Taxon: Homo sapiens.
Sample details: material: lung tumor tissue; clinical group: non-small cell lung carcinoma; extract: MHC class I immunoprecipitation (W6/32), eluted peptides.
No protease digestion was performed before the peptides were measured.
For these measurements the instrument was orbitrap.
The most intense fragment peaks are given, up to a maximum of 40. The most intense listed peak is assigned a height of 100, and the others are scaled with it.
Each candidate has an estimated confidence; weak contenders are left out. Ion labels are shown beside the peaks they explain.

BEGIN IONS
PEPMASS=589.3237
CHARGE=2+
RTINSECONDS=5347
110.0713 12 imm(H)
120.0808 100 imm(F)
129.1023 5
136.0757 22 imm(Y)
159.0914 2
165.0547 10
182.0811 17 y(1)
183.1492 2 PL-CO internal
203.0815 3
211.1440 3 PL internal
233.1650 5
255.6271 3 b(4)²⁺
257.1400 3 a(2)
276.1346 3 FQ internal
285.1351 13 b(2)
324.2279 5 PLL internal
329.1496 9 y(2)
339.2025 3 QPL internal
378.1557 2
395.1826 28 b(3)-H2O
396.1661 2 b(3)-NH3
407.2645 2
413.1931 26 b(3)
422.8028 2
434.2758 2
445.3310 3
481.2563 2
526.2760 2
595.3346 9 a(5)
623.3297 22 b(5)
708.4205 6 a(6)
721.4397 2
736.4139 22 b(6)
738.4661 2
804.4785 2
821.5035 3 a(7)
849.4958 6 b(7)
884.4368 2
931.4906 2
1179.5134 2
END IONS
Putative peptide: HFQPLLLFY
Estimated confidence: 99%
Error: -0.3 ppm
Backbone bonds with an ion: 7 of 8
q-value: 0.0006
Protein: Ubiquitin carboxyl-terminal hydrolase 53 (USP53, Q70EK8)
Residues: 340-348
Species: Homo sapiens
Observed mass: 1176.633 Da
Order not fixed by the main ion series: H1-F2